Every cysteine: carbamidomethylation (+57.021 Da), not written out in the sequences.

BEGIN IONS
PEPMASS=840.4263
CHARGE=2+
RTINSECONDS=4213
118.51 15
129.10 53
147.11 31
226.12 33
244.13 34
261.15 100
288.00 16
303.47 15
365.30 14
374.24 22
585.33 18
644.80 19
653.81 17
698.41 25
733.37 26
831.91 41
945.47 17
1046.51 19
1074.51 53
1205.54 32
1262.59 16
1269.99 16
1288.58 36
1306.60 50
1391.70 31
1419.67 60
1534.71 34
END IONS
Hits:
* VDRLTLSCEMTINK	very strong, 99%
Formula: C69H122N20O24S2
Mass error: -0.1 ppm
Matched intensity: 75%
Bonds covered: 9 of 13
Precursor neutral mass: 1678.838 Da
Order not shown by the fragments: V1-D2, R3-T5, S7-C8
Ion assignments: y1-18 (129.10), y1 (147.11), y2-17 (244.13), y2 (261.15), y3 (374.24), b5 (585.33), b11-18(2+) (644.80), b11(2+) (653.81), b6 (698.41), y12(2+) (733.37), p-17(2+) (831.91), b8 (945.47), b9 (1074.51), b10 (1205.54), b11-18 (1288.58), b11 (1306.60), b12 (1419.67)

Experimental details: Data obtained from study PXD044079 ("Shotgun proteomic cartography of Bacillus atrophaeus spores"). Derived from Bacillus atrophaeus ATCC 9372. Conditions of this sample: strain: ATCC 9372; material: spores; extract: SDS-PAGE single band, trypsin digest. The peptides come from proteins digested with trypsin. Acquisition instrument: Q Exactive HF.